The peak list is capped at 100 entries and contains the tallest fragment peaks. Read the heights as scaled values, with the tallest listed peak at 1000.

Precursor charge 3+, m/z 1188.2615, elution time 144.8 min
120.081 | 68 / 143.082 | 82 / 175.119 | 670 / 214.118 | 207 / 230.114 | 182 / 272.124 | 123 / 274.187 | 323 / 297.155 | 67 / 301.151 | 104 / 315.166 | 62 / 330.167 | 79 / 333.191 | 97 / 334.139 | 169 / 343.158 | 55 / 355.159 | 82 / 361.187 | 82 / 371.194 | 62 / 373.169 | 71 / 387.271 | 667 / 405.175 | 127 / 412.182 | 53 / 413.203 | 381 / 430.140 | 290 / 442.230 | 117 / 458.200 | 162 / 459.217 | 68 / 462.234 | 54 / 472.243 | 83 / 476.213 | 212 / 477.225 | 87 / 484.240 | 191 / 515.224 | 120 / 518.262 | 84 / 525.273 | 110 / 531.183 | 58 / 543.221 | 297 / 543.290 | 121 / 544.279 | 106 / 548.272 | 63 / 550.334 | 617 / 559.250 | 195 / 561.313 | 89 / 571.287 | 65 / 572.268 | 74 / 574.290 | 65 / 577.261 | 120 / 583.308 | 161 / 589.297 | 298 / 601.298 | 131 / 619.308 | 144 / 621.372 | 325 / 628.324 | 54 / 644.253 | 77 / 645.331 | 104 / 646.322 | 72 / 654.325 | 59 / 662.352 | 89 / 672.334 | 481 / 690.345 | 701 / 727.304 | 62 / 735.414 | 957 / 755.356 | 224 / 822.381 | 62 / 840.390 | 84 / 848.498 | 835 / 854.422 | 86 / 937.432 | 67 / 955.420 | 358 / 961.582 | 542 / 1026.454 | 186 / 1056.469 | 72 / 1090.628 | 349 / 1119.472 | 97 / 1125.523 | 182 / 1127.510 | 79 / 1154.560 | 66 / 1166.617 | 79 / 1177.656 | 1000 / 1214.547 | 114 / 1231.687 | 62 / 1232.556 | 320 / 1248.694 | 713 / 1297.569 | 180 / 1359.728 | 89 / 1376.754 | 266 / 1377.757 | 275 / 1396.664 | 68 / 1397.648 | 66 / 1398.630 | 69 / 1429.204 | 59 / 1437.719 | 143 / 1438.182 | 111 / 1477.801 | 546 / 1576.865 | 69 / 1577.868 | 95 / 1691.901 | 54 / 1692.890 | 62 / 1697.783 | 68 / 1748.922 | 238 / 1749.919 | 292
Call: AAAFDLTPC[Carbamidomethyl]GDLPSLDAVGDVTQASEILNAYLVR
Match confidence: confident
PTMs: carbamidomethylation on C9
Monoisotopic mass: 3561.7661 Da
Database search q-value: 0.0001
Protein's organism: Mus musculus
Measured neutral mass: 3561.763 Da
Residues the ladder does not order: P8-D11, P13-V18
Labelled peaks:
175.119 → y1
274.187 → y2
387.271 → y3
550.334 → y4
621.372 → y5
735.414 → y6
848.498 → y7
961.582 → y8
1090.628 → y9
1177.656 → y10
1248.694 → y11
1376.754 → y12
1477.801 → y13
1576.865 → y14
1691.901 → y15
1748.922 → y16
143.082 → b2
214.118 → b3
361.187 → b4
476.213 → b5
589.297 → b6
690.345 → b7
1119.472 → b11
1232.556 → b12
1359.728 → y12-NH3
458.200 → b5-H2O
571.287 → b6-H2O
672.334 → b7-H2O
1214.547 → b12-H2O
1398.630 → b14-H2O
1697.783 → b17-H2O
333.191 → a4
662.352 → a7
230.114 → internal TQ
272.124 → internal VGD
301.151 → internal TQA
330.167 → internal DLT
334.139 → internal AFD
371.194 → internal VGDV
373.169 → internal GDVT
405.175 → internal AAFD
413.203 → internal DLPS
430.140 → internal PC[Carbamidomethyl]GD
462.234 → internal LNAY
484.240 → internal PSLDA
543.221 → internal PC[Carbamidomethyl]GDL
583.308 → internal PSLDAV
120.081 → Imm-F
1377.757 → y12 M+1
1577.868 → y14 M+1
1692.890 → y15 M+1
1749.919 → y16 M+1

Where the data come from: The sample analysed here came from Mus musculus. Sample details: genotype: wild type; material: bladder; extract: integral membrane fraction (carbonate-extracted); time: adult. Enzymatic digestion was performed using trypsin.